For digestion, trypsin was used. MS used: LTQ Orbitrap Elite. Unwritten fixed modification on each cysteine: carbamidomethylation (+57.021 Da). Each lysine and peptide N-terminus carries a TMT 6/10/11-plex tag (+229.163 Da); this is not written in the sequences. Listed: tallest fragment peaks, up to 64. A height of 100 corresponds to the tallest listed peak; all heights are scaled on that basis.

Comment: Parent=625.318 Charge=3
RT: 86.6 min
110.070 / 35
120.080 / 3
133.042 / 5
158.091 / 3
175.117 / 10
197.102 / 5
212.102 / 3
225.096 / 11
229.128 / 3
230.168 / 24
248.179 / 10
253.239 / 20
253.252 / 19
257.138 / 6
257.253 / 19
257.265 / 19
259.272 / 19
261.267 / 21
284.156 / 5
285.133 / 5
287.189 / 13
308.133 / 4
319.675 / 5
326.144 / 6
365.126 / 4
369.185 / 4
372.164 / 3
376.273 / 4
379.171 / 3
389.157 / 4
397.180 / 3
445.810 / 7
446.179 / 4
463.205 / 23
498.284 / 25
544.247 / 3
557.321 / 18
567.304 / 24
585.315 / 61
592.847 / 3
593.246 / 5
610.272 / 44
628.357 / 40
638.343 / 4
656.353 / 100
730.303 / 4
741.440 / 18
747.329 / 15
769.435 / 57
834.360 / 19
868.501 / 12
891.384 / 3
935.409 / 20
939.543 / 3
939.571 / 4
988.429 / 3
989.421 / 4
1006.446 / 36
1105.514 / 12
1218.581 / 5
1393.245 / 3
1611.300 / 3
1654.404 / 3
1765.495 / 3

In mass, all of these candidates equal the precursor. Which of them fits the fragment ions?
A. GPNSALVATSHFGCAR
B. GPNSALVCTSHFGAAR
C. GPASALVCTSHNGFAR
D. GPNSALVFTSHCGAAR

A fits best. b and y ions matched to peaks: 15 for A, 10 for B, 2 for C and 10 for D.

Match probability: 99%
Ions assigned: {"110.070": "immonium H", "120.080": "immonium F", "133.042": "immonium C(cam)", "158.091": "y1-17", "175.117": "y1", "197.102": "int(SH-28)", "212.102": "int(PN)", "225.096": "int(SH)", "229.128": "y2-17", "230.168": "cleaved tag", "257.138": "int(HF-28)", "285.133": "int(HF)", "287.189": "b1", "308.133": "int(TSH-18)", "326.144": "int(TSH)", "365.126": "int(FGC)", "372.164": "int(SHF)", "389.157": "y3-17", "397.180": "int(ATSH)", "446.179": "y4-17", "463.205": "y4", "498.284": "b3", "557.321": "a4", "567.304": "b4-18", "585.315": "b4", "593.246": "y5-17", "610.272": "y5", "628.357": "a5", "638.343": "b5-18", "656.353": "b5", "730.303": "y6-17", "741.440": "a6", "747.329": "y6", "769.435": "b6", "834.360": "y7", "868.501": "b7", "935.409": "y8", "939.543": "b8", "988.429": "y9-18", "989.421": "y9-17", "1006.446": "y9", "1105.514": "y10"}